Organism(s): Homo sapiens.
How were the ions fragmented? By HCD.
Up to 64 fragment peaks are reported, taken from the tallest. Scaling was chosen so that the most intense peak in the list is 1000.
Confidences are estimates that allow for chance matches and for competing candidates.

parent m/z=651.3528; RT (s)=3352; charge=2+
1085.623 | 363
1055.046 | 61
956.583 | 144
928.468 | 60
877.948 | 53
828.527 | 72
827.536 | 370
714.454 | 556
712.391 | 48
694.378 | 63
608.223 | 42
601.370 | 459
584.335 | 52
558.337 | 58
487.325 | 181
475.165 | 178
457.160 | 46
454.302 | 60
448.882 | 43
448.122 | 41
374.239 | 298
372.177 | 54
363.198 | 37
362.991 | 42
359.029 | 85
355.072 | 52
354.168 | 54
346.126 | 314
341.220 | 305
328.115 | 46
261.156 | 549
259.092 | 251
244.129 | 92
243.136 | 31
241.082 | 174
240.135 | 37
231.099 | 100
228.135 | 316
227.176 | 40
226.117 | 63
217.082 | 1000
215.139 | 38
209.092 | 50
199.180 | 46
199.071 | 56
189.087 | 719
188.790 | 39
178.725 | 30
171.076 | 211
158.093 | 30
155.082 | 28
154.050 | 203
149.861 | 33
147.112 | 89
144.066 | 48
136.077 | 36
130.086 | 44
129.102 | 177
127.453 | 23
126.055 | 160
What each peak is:
y1 147.112
y2 261.156
y3 374.239
y4 487.325
y5 601.370
y6 714.454
y7 827.536
y8 956.583
y9 1085.623
b2 217.082
b3 346.126
b4 475.165
b8 928.468
y1-H2O 129.102
y1-NH3 130.086
y2-NH3 244.129
y5-NH3 584.335
b2-H2O 199.071
b3-H2O 328.115
b4-H2O 457.160
a2 189.087
int. LL-CO 199.180
int. EL-CO 215.139
int. LL 227.176
int. LN 228.135
int. EE-CO 231.099
int. EE-H2O 241.082
int. EL 243.136
int. EE 259.092
int. LLN 341.220
int. EEL-H2O 354.168
int. EEL 372.177
int. LLNL 454.302
Candidate peptides:
  SEEELLNLINK - firm
PTMs: none; Elemental formula: C56H96N14O21; Mass error: +2.8 ppm; Explained intensity: 81%; Backbone bonds with an ion: 9 of 10; Source protein: Bifunctional methylenetetrahydrofolate dehydrogenase/cyclohydrolase, mitochondrial (MTHFD2, P13995); Position in protein: 109-119; Taxon: Homo sapiens